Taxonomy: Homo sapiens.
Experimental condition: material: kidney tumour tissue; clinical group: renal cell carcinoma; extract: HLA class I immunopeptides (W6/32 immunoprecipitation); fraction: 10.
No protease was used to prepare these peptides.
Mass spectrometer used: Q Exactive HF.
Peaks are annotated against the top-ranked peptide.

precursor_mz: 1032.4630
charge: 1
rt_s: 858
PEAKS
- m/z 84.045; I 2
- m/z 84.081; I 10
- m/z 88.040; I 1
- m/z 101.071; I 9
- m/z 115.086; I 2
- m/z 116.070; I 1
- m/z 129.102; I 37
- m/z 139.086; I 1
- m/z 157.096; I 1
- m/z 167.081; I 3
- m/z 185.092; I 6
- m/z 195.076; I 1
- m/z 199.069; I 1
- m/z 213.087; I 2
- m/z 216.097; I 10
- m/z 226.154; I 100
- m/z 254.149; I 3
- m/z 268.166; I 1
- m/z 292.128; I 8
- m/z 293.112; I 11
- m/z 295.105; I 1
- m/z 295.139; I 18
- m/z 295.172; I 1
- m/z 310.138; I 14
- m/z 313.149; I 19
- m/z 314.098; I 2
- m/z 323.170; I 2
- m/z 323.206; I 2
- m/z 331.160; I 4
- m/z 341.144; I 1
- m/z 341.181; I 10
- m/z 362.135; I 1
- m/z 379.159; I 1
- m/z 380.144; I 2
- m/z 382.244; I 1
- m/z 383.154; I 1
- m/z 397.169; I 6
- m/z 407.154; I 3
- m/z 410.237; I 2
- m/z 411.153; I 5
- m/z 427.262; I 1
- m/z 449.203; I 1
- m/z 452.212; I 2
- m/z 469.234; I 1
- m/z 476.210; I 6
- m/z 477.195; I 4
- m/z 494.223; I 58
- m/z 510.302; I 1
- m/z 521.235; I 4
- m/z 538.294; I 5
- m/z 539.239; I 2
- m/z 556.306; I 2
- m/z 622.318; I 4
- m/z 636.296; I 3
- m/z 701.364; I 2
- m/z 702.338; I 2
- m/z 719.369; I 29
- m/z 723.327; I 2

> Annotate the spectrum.
310.138 y2 +QY; 397.169 y3 +S; 494.223 y4 +P; 622.318 y5 +K; 719.369 y6 +P; 199.069 b2 +(pyro)-QS; 314.098 b3 +D; 411.153 b4 +P; 539.239 b5 +K; 636.296 b6 +P; 723.327 b7 +S; 292.128 y2-H2O; 379.159 y3-H2O; 476.210 y4-H2O; 477.195 y4-NH3; 701.364 y6-H2O; 702.338 y6-NH3; 521.235 b5-H2O; 84.045 a1; 383.154 a4; 295.139 internal-PSQ-H2O; 313.149 internal-PSQ; 323.206 internal-PKP; 341.181 internal-DPK; 410.237 internal-PKPS; 538.294 internal-PKPSQ; 84.081 imm. K-NH3; 88.040 imm. D; 101.071 imm. Q

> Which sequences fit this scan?
- (pyro)-QSDPKPSQY, probability 99%

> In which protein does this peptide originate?
Synaptotagmin-like protein 2 (SYTL2, Q9HCH5), residues 378 to 386.

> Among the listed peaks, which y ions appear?
y2, y3, y4, y5 and y6.

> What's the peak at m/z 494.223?
Ion: y4. m/z: 494.223. Corresponds to the last 4 residues (PSQY), charge 1+.